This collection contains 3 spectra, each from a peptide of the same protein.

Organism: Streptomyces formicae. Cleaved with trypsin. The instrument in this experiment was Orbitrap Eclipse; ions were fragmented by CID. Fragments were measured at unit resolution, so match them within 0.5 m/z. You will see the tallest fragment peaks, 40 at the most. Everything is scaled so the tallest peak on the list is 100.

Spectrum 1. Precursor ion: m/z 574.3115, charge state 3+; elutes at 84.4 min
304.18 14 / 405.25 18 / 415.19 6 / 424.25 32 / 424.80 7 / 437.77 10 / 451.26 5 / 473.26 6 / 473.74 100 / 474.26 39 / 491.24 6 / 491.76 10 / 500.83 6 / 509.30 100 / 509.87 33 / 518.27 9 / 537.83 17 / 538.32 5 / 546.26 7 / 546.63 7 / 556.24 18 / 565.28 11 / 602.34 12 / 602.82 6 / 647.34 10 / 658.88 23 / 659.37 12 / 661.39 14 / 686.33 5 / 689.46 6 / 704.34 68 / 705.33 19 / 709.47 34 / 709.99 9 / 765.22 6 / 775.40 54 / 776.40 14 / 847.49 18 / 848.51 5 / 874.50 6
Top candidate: (+304.21)-GVEAWVAGEITER [almost certain]
Fragment assignments:
* 509.30 = b7++
* 473.74 = b6++
* 704.34 = y6+
* 775.40 = y7+
* 709.47 = b11++
* 424.25 = b5++
* 658.88 = b10++
* 705.33 = y6+ isotope
* 847.49 = b5+
* 405.25 = y3+
* 537.83 = b8++
* 304.18 = y2+
* 776.40 = y7+ isotope
* 661.39 = b4+
* 602.34 = b9++
* 647.34 = y5+
* 437.77 = y8++
* 518.27 = y4+
* 874.50 = y8+
* 686.33 = y6-H2O+
* 848.51 = b5+ isotope

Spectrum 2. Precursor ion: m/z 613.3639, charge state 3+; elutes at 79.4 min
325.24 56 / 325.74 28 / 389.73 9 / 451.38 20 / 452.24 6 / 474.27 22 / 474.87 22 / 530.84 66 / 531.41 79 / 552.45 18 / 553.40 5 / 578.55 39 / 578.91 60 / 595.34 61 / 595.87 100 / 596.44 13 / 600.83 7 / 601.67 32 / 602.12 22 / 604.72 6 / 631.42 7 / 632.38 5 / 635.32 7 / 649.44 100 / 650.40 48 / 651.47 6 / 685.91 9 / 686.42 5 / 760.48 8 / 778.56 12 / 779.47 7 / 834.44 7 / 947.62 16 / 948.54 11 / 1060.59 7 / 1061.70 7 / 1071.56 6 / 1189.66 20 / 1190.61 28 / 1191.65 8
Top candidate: (+304.21)-TLGEELLEPTK(+304.21) [almost certain]
Fragment assignments:
* 649.44 = y3+
* 530.84 = b7++
* 595.34 = b8++
* 325.24 = y3++
* 650.40 = y3+ isotope
* 474.27 = b6++
* 1189.66 = b8+
* 451.38 = y1+
* 552.45 = y2+
* 947.62 = b6+
* 778.56 = y4+
* 948.54 = b6+ isotope
* 389.73 = y4++
* 760.48 = y4-H2O+
* 779.47 = y4+ isotope
* 834.44 = b5+
* 631.42 = y3-H2O+
* 1060.59 = b7+
* 452.24 = y1+ isotope
* 553.40 = y2+ isotope

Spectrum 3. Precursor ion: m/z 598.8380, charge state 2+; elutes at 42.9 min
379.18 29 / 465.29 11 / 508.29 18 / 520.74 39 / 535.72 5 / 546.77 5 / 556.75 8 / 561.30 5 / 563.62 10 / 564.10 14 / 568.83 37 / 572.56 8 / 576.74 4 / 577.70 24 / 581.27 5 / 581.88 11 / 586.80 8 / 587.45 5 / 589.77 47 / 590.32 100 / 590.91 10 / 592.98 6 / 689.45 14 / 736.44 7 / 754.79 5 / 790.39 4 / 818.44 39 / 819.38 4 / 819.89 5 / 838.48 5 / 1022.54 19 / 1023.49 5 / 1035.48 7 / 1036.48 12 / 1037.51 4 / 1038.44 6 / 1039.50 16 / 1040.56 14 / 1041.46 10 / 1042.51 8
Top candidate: (+304.21)-RVEEFGR [highly likely]
Fragment assignments:
* 590.32 = prec-H2O++
* 818.44 = b4+
* 379.18 = y3+
* 1022.54 = b6+
* 508.29 = y4+
* 689.45 = b3+
* 736.44 = y6+
* 1023.49 = b6+ isotope
* 790.39 = a4+
* 819.38 = b4+ isotope

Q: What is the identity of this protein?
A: Phosphoribosylformylglycinamidine cyclo-ligase (purM, A0A291QBQ2).

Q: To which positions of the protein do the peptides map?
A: RVEEFGR (216-222), TLGEELLEPTK (223-233), GVEAWVAGEITER (330-342).

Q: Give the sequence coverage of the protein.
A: The covered part amounts to 31 of 357 residues (9%).